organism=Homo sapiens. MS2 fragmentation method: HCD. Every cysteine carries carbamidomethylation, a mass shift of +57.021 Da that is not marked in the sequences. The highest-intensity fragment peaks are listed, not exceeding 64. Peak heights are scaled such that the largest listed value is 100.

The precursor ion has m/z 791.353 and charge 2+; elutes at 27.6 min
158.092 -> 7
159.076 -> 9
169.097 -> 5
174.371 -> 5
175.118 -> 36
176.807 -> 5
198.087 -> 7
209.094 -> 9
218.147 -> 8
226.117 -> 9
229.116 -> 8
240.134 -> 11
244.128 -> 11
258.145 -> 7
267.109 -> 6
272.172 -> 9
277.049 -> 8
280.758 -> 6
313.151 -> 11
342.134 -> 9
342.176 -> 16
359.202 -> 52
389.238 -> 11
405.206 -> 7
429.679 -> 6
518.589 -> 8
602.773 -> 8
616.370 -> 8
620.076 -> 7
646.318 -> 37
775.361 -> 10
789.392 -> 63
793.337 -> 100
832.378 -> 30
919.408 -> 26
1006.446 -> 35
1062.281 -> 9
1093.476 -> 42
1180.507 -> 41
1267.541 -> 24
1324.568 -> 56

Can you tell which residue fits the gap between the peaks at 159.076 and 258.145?
The peaks are 99.069 apart, matching valine (V) with residue mass 99.068.

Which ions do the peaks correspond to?
y1 +R 175.118 | y3 +PS 359.202 | y6 +GTQ[+0.9840] 646.318 | y7 +E 775.361 | y8 +G 832.378 | y9 +S 919.408 | y10 +S 1006.446 | y11 +S 1093.476 | y12 +S 1180.507 | y13 +S 1267.541 | y14 +G 1324.568 | b2 +AS 159.076 | b3 +V 258.145 | y1-17 158.092 | y3-17 342.176 | b3-18 240.134 | int SVG-18 226.117 | int SVG 244.128

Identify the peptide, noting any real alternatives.
ASVGSSSSSGEGTQ[+0.9840]PSR, probability 0.99

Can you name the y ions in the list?
y1, y3, y6, y7, y8, y9, y10, y11, y12, y13 and y14.

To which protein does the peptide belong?
Ubiquilin-2 (UBQLN2, Q9UHD9), residues 293 to 309.

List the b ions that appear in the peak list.
b2 and b3.

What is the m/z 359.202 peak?
The ion y3 gives the peak at m/z 359.202; it corresponds to the last 3 residues (PSR), charge 1+.